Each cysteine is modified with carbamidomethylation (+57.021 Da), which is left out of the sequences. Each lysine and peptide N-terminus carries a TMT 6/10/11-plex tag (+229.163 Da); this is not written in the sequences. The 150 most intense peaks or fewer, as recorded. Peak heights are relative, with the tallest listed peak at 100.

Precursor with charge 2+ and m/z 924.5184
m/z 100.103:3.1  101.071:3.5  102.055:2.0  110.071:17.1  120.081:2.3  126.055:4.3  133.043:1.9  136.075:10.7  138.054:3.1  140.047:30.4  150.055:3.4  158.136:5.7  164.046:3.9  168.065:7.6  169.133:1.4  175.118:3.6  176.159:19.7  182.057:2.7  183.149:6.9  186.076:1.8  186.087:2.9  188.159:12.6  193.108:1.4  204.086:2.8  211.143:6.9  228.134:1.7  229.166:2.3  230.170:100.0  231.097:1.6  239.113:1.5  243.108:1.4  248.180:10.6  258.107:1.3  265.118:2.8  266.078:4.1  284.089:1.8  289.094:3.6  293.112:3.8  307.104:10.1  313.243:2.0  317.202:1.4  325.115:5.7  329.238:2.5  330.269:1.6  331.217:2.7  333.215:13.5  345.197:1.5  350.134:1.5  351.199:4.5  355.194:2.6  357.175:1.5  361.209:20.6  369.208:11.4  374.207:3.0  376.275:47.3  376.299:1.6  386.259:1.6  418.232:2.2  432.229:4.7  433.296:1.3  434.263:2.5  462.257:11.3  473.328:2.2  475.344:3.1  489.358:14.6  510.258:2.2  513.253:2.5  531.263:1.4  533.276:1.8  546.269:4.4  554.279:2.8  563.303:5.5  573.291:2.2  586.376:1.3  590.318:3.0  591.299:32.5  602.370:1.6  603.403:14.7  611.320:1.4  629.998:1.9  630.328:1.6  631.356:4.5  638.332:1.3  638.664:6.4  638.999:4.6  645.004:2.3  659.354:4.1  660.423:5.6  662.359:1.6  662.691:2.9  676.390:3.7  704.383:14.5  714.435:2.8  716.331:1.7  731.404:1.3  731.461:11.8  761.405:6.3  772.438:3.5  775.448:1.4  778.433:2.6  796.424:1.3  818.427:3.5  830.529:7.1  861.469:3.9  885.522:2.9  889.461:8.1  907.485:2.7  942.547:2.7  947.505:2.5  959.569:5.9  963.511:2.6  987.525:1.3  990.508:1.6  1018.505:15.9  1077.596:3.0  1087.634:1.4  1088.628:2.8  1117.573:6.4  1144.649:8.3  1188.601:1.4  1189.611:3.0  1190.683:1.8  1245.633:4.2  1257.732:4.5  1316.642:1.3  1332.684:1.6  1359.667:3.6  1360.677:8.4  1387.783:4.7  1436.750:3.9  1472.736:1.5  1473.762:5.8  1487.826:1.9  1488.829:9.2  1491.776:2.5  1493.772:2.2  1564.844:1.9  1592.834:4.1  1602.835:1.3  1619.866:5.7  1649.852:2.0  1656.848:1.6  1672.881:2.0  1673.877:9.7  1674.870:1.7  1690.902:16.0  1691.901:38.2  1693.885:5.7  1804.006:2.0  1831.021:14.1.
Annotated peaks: Q immonium (101.07), tag ion (230.17), b1 (317.20), y1 (376.28), b2 (432.23), y2 (475.34), b3 (546.27), y3-NH3 (586.38), y3 (603.40), a4 (631.36), b4 (659.35), y4 (660.42), b5 (772.44), y5 (775.45), b6 (885.52), y6-NH3 (889.46), b7 (942.55), y7 (963.51), b9 (1188.60), b10 (1245.63)
Putative peptide: SDNILLGMDGQVK
Match confidence: 0.90
Modifications: only the fixed ones
Elemental formula: C74[13C]8H140N18[15N]2O25S
Calculated monoisotopic mass: 1847.0228 Da
Explained intensity: 25%
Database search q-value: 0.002
Organism: Nematostella vectensis

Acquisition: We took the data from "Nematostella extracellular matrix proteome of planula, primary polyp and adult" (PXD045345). Organism: Nematostella vectensis. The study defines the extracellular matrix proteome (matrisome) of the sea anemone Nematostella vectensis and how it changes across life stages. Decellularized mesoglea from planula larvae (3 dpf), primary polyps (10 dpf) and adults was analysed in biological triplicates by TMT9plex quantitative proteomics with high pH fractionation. Conditions of this sample: material: decellularized mesoglea (extracellular matrix). The peptides result from digestion with trypsin. What were the spectra measured on? Q Exactive.